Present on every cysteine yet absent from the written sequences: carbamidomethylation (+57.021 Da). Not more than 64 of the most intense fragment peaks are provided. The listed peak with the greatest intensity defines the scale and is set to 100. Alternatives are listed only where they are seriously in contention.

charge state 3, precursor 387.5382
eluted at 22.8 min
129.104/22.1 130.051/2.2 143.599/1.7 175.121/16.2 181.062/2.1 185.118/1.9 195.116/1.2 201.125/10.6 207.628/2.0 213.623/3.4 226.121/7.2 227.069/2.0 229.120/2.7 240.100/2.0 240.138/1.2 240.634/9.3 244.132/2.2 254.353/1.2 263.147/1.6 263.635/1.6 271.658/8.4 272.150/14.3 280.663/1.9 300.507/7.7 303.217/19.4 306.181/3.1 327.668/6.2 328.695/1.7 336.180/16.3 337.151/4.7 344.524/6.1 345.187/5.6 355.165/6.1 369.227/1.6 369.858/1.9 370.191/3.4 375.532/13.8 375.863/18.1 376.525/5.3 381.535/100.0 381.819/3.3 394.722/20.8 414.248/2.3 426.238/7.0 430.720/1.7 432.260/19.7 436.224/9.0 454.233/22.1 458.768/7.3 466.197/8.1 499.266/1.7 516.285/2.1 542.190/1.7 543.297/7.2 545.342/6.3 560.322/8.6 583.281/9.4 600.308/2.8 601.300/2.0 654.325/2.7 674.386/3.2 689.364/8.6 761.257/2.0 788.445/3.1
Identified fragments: 381.535 prec-H2O(3+), 454.233 b4-H2O, 394.722 y6(2+), 432.260 y3, 303.217 y2, 336.180 y5-H2O(2+), 175.121 y1, 272.150 y4-NH3(2+), 201.125 internal-VE-CO, 583.281 b5-H2O, 689.364 y5, 560.322 y4, 271.658 y4-H2O(2+), 458.768 y7(2+), 543.297 y4-NH3, 355.165 b3-H2O, 344.524 y8(3+), 345.187 y5(2+), 306.181 y7(3+), 229.120 internal-VE, 414.248 y3-H2O, 244.132 internal-DK, 516.285 y8(2+), 227.069 b2-H2O, 207.628 y3-H2O(2+), 280.663 y4(2+), 143.599 y2-NH3(2+)
Possible peptides:
* EDKVEQEKR: 0.99
Error: +8.1 ppm | Intensity explained: 65% | From protein: GTPase IMAP family member 4 (GIMAP4, Q9NUV9) | Protein positions: 267-275 | Taxon: Homo sapiens

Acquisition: Sample origin: Homo sapiens. Fragmentation used: HCD.